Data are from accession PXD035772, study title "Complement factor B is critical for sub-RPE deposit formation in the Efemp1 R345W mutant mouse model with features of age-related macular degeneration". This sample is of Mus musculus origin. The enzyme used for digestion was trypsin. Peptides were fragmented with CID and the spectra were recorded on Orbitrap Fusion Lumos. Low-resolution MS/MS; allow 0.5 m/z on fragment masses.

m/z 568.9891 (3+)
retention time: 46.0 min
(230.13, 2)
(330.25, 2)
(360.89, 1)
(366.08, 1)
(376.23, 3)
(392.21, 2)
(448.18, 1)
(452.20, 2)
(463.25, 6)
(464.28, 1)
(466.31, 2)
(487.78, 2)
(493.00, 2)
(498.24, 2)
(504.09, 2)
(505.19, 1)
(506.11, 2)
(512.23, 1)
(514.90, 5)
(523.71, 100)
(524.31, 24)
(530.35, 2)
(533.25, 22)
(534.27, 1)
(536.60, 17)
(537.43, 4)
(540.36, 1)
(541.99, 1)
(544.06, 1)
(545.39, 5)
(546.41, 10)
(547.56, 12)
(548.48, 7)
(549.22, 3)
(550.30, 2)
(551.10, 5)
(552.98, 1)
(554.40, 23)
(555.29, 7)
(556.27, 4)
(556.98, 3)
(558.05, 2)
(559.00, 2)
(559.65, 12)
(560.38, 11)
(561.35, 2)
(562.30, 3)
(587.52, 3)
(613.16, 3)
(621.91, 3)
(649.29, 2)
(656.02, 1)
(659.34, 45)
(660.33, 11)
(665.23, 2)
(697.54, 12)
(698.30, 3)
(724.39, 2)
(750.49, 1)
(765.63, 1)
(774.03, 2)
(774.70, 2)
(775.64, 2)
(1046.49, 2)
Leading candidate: (tmt)-RESEVTDPVSK(tmt) (almost certain, 99%)
Chemical formula: C67[13C]8H127N17[15N]2O25 | Bond coverage: 4 of 10 | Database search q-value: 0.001 | Protein: Xin actin-binding repeat-containing protein 1 (Xirp1, O70373) | Position in protein: 614-624 | Protein's organism: Mus musculus | Neutral mass: 1703.945 Da | Order taken from the database: R1-D7
Peak identities: b7++ 523.71, y4 659.34, y2 463.25, b9++ 621.91, y3 562.30, y1 376.23, b10++ 665.23, b7 1046.49, y2 isotope 464.28